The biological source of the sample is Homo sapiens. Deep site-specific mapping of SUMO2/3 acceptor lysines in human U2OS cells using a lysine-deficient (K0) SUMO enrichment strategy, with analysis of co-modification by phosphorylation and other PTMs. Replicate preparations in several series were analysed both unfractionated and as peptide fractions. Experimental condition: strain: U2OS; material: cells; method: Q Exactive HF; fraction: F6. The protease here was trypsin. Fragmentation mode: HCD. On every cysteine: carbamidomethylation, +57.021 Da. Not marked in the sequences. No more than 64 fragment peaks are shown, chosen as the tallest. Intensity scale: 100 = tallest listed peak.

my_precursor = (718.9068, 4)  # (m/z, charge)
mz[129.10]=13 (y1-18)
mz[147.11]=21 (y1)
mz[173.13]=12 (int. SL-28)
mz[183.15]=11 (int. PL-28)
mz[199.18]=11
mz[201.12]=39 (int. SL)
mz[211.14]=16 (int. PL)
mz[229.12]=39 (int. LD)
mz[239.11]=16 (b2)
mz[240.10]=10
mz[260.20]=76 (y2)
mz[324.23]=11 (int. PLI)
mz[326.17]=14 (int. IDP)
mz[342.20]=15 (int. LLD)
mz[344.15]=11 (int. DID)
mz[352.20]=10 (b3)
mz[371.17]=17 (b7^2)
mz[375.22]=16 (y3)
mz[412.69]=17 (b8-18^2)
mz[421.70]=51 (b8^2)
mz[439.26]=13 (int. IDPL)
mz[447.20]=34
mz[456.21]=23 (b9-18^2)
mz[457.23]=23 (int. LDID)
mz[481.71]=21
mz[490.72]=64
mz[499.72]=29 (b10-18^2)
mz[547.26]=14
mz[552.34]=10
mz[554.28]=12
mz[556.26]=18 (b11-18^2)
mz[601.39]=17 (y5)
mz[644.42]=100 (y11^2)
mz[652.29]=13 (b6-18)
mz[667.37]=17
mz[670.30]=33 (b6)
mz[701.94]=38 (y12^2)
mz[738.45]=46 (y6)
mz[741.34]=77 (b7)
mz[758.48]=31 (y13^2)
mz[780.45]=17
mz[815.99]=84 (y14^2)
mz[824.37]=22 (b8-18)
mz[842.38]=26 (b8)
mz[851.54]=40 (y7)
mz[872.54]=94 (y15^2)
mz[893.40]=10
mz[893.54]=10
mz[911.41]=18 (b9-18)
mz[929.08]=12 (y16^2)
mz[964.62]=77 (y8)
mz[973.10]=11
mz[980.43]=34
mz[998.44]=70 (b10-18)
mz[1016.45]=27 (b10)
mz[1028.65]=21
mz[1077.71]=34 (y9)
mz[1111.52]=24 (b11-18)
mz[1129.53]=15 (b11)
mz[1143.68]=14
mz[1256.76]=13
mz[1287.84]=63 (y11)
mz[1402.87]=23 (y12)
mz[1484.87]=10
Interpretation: THLCSAATSSLLDIDPLILIHLLDLK, 99%
PTMs: only the fixed ones
Elemental formula: C129H218N32O39S
Matched intensity: 82%
Cleavages seen: 19 of 25
Observed mass: 2871.598 Da